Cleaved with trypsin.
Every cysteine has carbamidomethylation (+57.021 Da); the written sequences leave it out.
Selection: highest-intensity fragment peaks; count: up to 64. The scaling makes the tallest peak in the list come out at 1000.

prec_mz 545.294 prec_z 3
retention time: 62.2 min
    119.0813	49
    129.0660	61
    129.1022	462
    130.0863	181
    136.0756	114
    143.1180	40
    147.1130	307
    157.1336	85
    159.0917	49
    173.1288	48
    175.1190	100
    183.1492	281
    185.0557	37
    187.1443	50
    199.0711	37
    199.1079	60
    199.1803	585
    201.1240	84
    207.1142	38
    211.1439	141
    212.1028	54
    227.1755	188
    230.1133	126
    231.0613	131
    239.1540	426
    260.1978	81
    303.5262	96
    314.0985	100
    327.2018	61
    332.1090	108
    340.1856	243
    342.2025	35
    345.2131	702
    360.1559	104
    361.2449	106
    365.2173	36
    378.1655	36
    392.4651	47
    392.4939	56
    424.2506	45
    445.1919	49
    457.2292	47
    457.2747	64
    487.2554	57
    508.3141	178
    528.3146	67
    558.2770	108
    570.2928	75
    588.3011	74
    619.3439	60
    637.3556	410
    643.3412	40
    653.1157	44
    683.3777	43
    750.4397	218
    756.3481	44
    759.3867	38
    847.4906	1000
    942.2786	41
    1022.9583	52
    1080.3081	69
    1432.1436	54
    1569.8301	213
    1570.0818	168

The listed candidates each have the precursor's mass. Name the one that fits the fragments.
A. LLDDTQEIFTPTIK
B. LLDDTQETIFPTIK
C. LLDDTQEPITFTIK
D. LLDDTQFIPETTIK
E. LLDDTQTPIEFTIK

The answer is E.

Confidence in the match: confident
Matched peaks: 129.10: y1-H2O, 130.09: y1-NH3, 147.11: y1, 183.15: internal PI-CO, 199.11: internal TP, 199.18: a2, 211.14: internal PI, 212.10: internal TQ-H2O, 227.18: b2, 230.11: internal TQ, 231.06: internal DD, 260.20: y2, 314.10: internal DDT-H2O, 332.11: internal DDT, 340.19: internal PIE, 342.20: b3, 360.16: internal EFT-H2O, 361.24: y3, 378.17: internal EFT, 424.25: y7++, 445.19: internal LDDT, 457.23: b4, 487.26: internal PIEF, 508.31: y4, 558.28: b5, 588.30: internal PIEFT, 619.34: y5-H2O, 637.36: y5, 750.44: y6, 847.49: y7